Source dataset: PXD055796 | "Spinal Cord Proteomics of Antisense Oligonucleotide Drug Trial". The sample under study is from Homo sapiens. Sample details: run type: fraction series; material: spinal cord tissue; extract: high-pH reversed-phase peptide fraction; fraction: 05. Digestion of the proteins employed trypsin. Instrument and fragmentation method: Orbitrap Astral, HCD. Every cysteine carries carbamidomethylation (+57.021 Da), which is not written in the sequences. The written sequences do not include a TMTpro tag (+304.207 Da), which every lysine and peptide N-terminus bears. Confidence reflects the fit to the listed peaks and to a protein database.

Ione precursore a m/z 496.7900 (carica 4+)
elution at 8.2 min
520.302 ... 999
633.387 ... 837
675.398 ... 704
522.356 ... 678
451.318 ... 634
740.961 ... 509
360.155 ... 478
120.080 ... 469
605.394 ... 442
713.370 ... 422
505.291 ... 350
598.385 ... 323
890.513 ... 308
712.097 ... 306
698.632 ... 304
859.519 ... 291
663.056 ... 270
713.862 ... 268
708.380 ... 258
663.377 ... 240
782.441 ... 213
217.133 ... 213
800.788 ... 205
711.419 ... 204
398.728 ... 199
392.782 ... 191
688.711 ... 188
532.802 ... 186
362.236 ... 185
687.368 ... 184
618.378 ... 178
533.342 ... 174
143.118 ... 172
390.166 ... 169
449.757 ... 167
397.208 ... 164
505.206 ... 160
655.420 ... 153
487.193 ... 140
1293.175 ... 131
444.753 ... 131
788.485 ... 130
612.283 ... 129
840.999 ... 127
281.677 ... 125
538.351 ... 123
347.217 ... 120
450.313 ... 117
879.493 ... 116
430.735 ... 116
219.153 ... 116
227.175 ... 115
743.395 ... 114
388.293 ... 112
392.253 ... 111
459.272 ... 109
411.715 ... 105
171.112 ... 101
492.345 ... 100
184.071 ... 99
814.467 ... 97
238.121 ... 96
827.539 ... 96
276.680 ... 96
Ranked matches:
- AEIGIAMGSGTAVAK | 0.99
Modified residues: only the fixed ones; Error: -0.6 ppm; Backbone bonds with an ion: 7 of 14; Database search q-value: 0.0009; Residues whose order the peaks leave open: A1-E2, M7-V13
Interpreted peaks: {"y1": 451.318, "y2": 522.356, "b2": 505.291, "b3": 618.378, "b4": 675.398, "b5": 788.485, "b6": 859.519}